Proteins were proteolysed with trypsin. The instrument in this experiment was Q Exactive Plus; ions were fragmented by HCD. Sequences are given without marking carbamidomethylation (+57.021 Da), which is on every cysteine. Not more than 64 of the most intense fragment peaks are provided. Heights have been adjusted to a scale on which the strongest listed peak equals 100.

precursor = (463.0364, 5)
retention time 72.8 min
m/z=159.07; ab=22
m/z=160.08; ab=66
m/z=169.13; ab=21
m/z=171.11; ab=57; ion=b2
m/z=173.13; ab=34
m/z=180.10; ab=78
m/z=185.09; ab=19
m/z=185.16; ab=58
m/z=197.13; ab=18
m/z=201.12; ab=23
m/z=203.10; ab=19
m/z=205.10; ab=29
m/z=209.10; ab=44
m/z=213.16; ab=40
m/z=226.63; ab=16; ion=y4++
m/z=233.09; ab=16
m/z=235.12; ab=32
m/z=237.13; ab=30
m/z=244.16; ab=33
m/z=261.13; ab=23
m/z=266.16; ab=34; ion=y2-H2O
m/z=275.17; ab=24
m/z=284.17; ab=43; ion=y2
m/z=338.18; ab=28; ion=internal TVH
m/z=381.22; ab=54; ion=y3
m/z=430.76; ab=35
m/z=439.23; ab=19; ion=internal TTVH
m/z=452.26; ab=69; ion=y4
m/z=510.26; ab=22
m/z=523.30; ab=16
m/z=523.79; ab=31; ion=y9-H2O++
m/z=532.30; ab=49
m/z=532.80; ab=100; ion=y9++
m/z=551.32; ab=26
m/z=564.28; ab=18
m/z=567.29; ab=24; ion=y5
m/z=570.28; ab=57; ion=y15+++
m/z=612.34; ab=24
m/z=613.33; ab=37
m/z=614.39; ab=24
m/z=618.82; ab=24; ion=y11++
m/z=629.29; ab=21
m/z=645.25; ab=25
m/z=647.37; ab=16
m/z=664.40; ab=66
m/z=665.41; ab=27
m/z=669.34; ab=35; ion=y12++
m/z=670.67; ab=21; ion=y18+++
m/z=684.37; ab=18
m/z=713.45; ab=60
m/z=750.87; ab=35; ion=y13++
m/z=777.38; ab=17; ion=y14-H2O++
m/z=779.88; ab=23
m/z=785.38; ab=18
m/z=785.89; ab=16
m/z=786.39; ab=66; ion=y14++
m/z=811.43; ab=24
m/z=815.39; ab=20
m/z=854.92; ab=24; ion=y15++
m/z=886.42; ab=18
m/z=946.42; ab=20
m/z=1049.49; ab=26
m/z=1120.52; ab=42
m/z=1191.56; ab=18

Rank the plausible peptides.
{"GLMTTVHAYTGDQ[Deamidated]RLVDAPHK": 0.90}

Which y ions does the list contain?
y2, y3, y4, y5, y9, y11, y12, y13, y14, y15 and y18.

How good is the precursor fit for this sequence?
The computed m/z is 463.0358; the error is therefore +1.3 ppm.